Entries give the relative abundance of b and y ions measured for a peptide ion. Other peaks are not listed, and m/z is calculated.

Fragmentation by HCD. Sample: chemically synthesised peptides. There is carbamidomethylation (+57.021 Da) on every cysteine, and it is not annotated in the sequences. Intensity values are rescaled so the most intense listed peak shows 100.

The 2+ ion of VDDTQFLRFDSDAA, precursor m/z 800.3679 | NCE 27
161.092 56 y(2)
215.103 56 b(2)
276.119 11 y(3)
330.130 47 b(3)
363.151 12 y(4)
431.177 43 b(4)
559.236 28 b(5)
619.296 12 b(10)²⁺
625.246 11 y(6)
662.812 10 b(11)²⁺
693.320 5 y(12)²⁺
706.304 30 b(6)
720.326 72 b(12)²⁺
755.844 19 b(13)²⁺
781.348 90 y(7)
819.388 13 b(7)
894.432 70 y(8)
975.489 55 b(8)
1041.500 100 y(9)
1122.558 21 b(9)
1169.559 35 y(10)
1237.585 40 b(10)
1270.606 20 y(11)
1324.617 19 b(11)
1385.633 16 y(12)
1439.644 24 b(12)
1500.660 11 y(13)

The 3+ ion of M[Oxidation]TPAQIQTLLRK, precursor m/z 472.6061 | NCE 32
147.113 11 y(1)
249.090 27 b(2)
265.195 5 y(4)²⁺
303.214 9 y(2)
315.719 3 y(5)²⁺
379.748 5 y(6)²⁺
416.298 28 y(3)
417.180 5 b(4)
436.290 5 y(7)²⁺
500.319 12 y(8)²⁺
529.382 29 y(4)
535.838 25 y(9)²⁺
584.364 100 y(10)²⁺
630.430 95 y(5)
634.888 7 y(11)²⁺
758.488 66 y(6)
871.572 38 y(7)
999.631 17 y(8)
1070.668 17 y(9)

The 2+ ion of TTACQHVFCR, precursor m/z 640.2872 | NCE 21
175.119 11 y(1)
203.103 10 b(2)
335.150 16 y(2)
434.170 6 b(4)
482.218 53 y(3)
503.721 37 y(7)²⁺
539.240 100 y(8)²⁺
562.229 10 b(5)
581.286 26 y(4)
589.763 23 y(9)²⁺
699.288 19 b(6)
718.345 35 y(5)
798.356 38 b(7)
846.404 22 y(6)
945.425 9 b(8)
1006.435 14 y(7)
1077.472 20 y(8)
1105.455 6 b(9)

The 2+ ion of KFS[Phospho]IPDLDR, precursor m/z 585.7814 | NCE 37
175.119 48 y(1)
276.171 24 b(2)
290.146 5 y(2)
308.158 5 y(5)²⁺
403.230 42 y(3)
518.257 6 y(4)
615.310 100 y(5)
728.394 27 y(6)
881.417 2 b(7)

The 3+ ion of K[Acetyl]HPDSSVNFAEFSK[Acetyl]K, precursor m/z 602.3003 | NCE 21
147.113 4 y(1)
308.172 5 b(2)
317.218 6 y(2)
340.684 3 y(5)²⁺
347.661 2 b(6)²⁺
376.203 10 y(6)²⁺
397.196 6 b(7)²⁺
404.250 19 y(3)
449.737 20 y(7)²⁺
454.217 47 b(8)²⁺
506.759 19 y(8)²⁺
527.751 71 b(9)²⁺
551.319 64 y(4)
556.293 2 y(9)²⁺
563.270 40 b(10)²⁺
607.283 2 b(5)
627.791 24 b(11)²⁺
680.361 100 y(5)
694.315 21 b(6)
701.325 5 b(12)²⁺
749.365 2 y(13)²⁺
751.398 80 y(6)
793.384 41 b(7)
898.467 27 y(7)
907.427 69 b(8)
1012.510 21 y(8)
1054.495 12 b(9)
1125.532 4 b(10)
1254.575 2 b(11)

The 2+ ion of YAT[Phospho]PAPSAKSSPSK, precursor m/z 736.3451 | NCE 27
147.113 8 y(1)
235.108 7 b(2)
331.198 17 y(3)
416.122 73 b(3)
418.230 7 y(4)
444.743 13 y(9)²⁺
505.262 11 y(5)
528.788 56 y(11)²⁺
584.212 19 b(5)
619.295 21 y(12)²⁺
888.479 89 y(9)
959.516 6 y(10)
1056.568 100 y(11)

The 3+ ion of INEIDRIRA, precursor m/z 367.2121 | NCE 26
228.134 1 b(2)
258.174 6 y(4)²⁺
315.688 2 y(5)²⁺
372.230 6 y(6)²⁺
427.740 2 b(7)²⁺
436.751 18 y(7)²⁺
493.773 100 y(8)²⁺

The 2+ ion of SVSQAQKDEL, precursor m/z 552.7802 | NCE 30
132.102 33 y(1)
187.108 88 b(2)
274.140 14 b(3)
459.730 11 y(8)²⁺
473.235 8 b(5)
504.266 45 y(4)
632.325 21 y(5)
703.362 65 y(6)
831.421 9 y(7)
844.416 9 b(8)
918.453 100 y(8)
973.458 29 b(9)

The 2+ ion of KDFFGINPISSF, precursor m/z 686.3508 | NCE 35
166.086 87 y(1)
244.129 12 b(2)
253.118 69 y(2)
340.150 15 y(3)
354.689 3 b(6)²⁺
391.198 13 b(3)
411.711 11 b(7)²⁺
453.234 2 y(4)
460.237 12 b(8)²⁺
538.266 10 b(4)
550.287 21 y(5)
560.295 3 b(10)²⁺
595.287 17 b(5)
664.330 5 y(6)
708.372 37 b(6)
777.414 6 y(7)
822.414 100 b(7)
919.467 6 b(8)
1032.551 16 b(9)
1119.583 6 b(10)
1206.615 1 b(11)

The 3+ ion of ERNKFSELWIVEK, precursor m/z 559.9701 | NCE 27
147.113 19 y(1)
244.658 2 y(4)²⁺
276.155 17 y(2)
337.697 10 y(5)²⁺
338.182 4 b(5)²⁺
375.224 34 y(3)
381.698 2 b(6)²⁺
394.239 11 y(6)²⁺
446.220 13 b(7)²⁺
488.308 47 y(4)
502.277 3 y(8)²⁺
502.762 19 b(8)²⁺
528.289 7 b(4)
595.801 17 b(9)²⁺
652.343 8 b(10)²⁺
674.387 100 y(5)
701.878 4 b(11)²⁺
762.389 10 b(6)
766.399 2 b(12)²⁺
787.471 44 y(6)
891.432 28 b(7)
916.514 16 y(7)
1003.546 15 y(8)
1004.516 22 b(8)
1190.595 3 b(9)